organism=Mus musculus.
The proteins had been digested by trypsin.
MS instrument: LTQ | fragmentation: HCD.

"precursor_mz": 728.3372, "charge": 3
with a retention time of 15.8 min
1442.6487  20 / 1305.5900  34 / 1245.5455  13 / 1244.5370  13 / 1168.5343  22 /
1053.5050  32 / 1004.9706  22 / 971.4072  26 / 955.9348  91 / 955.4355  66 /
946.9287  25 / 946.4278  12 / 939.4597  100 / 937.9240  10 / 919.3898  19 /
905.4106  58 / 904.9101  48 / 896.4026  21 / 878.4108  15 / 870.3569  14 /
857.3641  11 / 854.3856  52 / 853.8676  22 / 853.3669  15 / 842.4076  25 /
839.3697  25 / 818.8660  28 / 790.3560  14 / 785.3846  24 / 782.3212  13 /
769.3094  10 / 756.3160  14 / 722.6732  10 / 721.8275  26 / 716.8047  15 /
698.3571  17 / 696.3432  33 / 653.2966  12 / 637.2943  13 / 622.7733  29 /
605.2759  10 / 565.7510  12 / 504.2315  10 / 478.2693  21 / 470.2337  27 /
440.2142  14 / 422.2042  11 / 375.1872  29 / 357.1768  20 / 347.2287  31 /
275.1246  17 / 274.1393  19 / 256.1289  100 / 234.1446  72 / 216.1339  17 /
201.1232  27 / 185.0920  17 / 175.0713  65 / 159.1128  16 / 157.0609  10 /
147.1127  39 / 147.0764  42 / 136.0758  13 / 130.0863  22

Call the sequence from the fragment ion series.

The precursor ion (m/z 728.3372, charge 3+) has a neutral mass of 2181.990 Da.

y ions read from the C-terminal end; the starting point is water plus a proton (19.018):
y1 147.1127: +128.0949 = K
y2 234.1446: +87.0319 = S
y3 347.2287: +113.0841 = L/I
y4 478.2693: +131.0406 = M
y6 698.3571: +220.0878 = tentatively G + Y, order unknown
y7 785.3846: +87.0275 = S
y8 842.4076: +57.0230 = G
y9 939.4597: +97.0521 = P
y10 1053.5050: +114.0453 = N
y11 1168.5343: +115.0293 = maybe D
y12 1305.5900: +137.0557 = H
y13 1442.6487: +137.0587 = H
Taking the last y ion from MH+ leaves 740.35 = a gap that this step does not resolve

b series, N-terminal end first, starting from the mass of a proton (1.007):
b2 175.0713: +174.0640 = maybe S + S
b3 274.1393: +99.0680 = V
b4 375.1872: +101.0479 = T
b? 878.4108: +503.2236 = a gap that this step does not resolve
b? 1244.5370: +366.1262 = a gap that this step does not resolve

The complement of y 1442.6487 lies 366.17 from b 375.1872: a gap that this step does not resolve

Combined: (174.0640 Da)VT(366.17 Da)HH(115.0293 Da)NPGS(220.0878 Da)MLSK. These steps give only the mass of each gap. L is written for L/I.

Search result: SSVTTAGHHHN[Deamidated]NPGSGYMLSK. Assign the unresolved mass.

The gap of 174.0640 is SS, calculated 174.064.
The gap of 366.17 is TAGH, calculated 366.165.
The gap of 115.0293 is N[Deamidated], calculated 115.027.
The gap of 220.0878 is GY, calculated 220.085.
The whole peptide comes to 2181.986 Da, against 2181.990 measured.

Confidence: 0.98
Annotated peaks: y1-NH3 (130.0863) | Imm-Y (136.0758) | a2 (147.0764) | y1 (147.1127) | b2-H2O (157.0609) | b2 (175.0713) | int(VT) (201.1232) | y2-H2O (216.1339) | y2 (234.1446) | b3-H2O (256.1289) | b3 (274.1393) | int(HH) (275.1246) | y3 (347.2287) | b4-H2O (357.1768) | b4 (375.1872) | y9++ (470.2337) | y4 (478.2693) | b11++ (565.7510) | b12++ (622.7733) | y18+++ (637.2943) | y12++ (653.2966) | y6 (698.3571) | y13++ (721.8275) | y7 (785.3846) | y14++ (790.3560) | y15++ (818.8660) | y8 (842.4076) | b17++ (853.3669) | b17++ M+1 (853.8676) | y16++ (854.3856) | b9 (878.4108) | y17-NH3++ (896.4026) | y17++ (904.9101) | y17++ M+1 (905.4106) | y9 (939.4597) | y18-H2O++ (946.4278) | y18-NH3++ (946.9287) | y18++ (955.4355) | y18++ M+1 (955.9348) | y19++ (1004.9706) | y10 (1053.5050) | y11 (1168.5343) | b12 (1244.5370) | b12 M+1 (1245.5455) | y12 (1305.5900) | y13 (1442.6487)